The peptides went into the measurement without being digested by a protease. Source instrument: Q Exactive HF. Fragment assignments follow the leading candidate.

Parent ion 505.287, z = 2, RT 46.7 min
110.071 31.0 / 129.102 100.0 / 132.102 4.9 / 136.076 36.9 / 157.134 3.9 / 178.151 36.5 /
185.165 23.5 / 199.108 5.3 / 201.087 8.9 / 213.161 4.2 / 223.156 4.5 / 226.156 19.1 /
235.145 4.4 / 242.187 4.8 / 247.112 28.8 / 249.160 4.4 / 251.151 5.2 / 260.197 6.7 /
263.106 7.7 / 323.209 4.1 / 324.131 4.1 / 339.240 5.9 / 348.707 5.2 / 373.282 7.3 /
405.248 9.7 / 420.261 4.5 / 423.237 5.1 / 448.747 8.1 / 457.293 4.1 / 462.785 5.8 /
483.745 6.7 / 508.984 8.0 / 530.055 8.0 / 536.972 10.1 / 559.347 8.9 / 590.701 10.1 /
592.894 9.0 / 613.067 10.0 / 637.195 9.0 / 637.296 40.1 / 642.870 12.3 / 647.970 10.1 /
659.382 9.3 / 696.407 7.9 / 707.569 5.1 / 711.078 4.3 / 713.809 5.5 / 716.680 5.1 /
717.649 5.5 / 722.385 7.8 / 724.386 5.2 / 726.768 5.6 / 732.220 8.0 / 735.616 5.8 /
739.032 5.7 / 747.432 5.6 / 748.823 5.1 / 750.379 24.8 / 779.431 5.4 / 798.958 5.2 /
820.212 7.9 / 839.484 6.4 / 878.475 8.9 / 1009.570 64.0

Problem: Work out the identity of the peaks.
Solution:
132.102	y(1)+ +I
260.197	y(2)+ +K
373.282	y(3)+ +L
559.347	y(5)+ +AD
696.407	y(6)+ +H
348.707	y(6)++
405.248	y(7)++ +L
201.087	b(2)+ +AE
637.296	b(6)+
750.379	b(7)+ +L
878.475	b(8)+ +K
242.187	y(2)-H2O+
722.385	a(7)+
1009.570	prec+
324.131	internal HAD
110.071	imm. H

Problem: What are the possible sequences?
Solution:
  AELHADLKI [near certain]

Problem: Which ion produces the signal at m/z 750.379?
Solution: The ion b(7)+ gives the peak at m/z 750.379; it corresponds to the first 7 residues (AELHADL), charge 1+.

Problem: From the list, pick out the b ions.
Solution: b2, b6, b7 and b8.